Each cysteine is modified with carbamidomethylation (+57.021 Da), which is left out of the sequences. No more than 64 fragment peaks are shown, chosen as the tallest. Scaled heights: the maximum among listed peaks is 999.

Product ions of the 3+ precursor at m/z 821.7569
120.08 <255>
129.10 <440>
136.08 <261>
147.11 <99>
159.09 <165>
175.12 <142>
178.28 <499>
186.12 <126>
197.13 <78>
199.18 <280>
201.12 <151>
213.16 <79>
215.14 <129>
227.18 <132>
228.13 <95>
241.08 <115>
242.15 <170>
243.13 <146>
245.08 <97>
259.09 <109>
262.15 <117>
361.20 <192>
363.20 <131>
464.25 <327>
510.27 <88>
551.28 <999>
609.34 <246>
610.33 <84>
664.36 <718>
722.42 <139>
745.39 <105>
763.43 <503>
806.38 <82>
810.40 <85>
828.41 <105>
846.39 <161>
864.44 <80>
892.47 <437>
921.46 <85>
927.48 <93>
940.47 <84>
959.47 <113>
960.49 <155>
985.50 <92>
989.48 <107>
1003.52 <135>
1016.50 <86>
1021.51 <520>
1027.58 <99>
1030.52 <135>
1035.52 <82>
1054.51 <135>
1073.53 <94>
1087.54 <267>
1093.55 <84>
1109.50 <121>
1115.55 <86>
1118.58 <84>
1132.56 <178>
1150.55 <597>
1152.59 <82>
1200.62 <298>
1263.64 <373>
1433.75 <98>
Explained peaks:
- 175.12: y1 +R
- 262.15: y2 +S
- 363.20: y3 +T
- 464.25: y4 +T
- 551.28: y5 +S
- 664.36: y6 +L
- 763.43: y7 +V
- 892.47: y8 +E
- 1021.51: y9 +E
- 1150.55: y10 +E
- 1263.64: y11 +L
- 1433.75: y13 +GL
- 186.12: b2 +GK
- 846.39: b9
- 959.47: b10 +L
- 1030.52: b11 +A
- 1087.54: b12 +G
- 1200.62: b13 +L
- 1132.56: y10-18
- 199.18: LL-28 internal
- 201.12: LS internal
- 213.16: VL internal
- 215.14: LE-28 internal
- 227.18: LL internal
- 241.08: EE-18 internal
- 242.15: LAG internal
- 243.13: LE internal
- 259.09: EE internal
ID: GKNSEATSALAGLLEEEVLSTTSR
Estimated confidence: almost certain
Mods: none | Mass error: -0.5 ppm | Explained intensity: 61% | Bonds covered: 16 of 23 | Protein: WD repeat-containing protein 35 (Wdr35, Q8BND3) | Position in protein: 995-1018

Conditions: Organism of origin: Mus musculus. Sample conditions: material: chromatoid body from testis; genotype: control (Smg6 floxed, Ngn3-Cre negative); extract: DDX4 immunoprecipitation (chromatoid body isolation). Digestion was done with trypsin. Fragmentation: HCD; instrument: LTQ Orbitrap Elite.